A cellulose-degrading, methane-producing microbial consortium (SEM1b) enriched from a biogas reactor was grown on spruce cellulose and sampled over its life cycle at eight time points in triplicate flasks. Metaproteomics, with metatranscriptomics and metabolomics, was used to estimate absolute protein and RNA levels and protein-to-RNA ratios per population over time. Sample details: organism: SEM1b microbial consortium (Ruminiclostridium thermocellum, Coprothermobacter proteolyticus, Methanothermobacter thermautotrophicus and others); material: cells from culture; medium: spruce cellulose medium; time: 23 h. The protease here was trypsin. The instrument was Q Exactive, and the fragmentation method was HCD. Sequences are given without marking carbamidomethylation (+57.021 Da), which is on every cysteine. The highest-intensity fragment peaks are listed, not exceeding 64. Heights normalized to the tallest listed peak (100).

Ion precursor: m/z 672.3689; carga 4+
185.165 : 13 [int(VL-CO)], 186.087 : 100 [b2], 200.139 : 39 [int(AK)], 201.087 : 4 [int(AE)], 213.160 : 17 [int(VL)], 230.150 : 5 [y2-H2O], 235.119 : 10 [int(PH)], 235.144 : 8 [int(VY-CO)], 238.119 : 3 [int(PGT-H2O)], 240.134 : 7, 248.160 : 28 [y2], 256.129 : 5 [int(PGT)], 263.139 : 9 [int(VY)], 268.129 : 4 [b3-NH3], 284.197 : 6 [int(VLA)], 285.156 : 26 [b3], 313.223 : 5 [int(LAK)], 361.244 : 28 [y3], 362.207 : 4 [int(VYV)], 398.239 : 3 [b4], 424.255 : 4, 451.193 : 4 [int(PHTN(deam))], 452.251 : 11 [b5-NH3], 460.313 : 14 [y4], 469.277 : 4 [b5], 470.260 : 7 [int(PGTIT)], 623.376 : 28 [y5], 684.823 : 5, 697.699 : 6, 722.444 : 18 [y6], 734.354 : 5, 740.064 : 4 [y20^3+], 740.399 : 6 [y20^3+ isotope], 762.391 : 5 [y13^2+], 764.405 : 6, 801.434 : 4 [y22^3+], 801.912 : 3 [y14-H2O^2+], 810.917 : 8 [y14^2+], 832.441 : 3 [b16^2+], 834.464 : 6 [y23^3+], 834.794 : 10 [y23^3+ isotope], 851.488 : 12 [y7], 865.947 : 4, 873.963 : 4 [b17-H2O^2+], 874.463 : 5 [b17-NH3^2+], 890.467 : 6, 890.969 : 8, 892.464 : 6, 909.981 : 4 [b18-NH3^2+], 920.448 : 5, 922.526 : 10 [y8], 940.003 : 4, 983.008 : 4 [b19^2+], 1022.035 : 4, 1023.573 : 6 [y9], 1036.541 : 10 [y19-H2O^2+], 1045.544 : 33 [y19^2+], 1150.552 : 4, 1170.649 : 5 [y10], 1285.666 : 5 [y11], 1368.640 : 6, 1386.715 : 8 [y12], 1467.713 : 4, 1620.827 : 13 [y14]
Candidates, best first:
- GQVLAKPGTITPHTN(deam)FTAEVYVLTK (almost certain)
Mods: deamidation on N15
Chemical formula: C123H196N30O37
Bonds covered: 18 of 24
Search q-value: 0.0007
Organism: Thermoclostridium stercorarium
Precursor neutral mass: 2685.446 Da
Residues whose order the peaks leave open: G1-Q2, P7-T11, T24-K25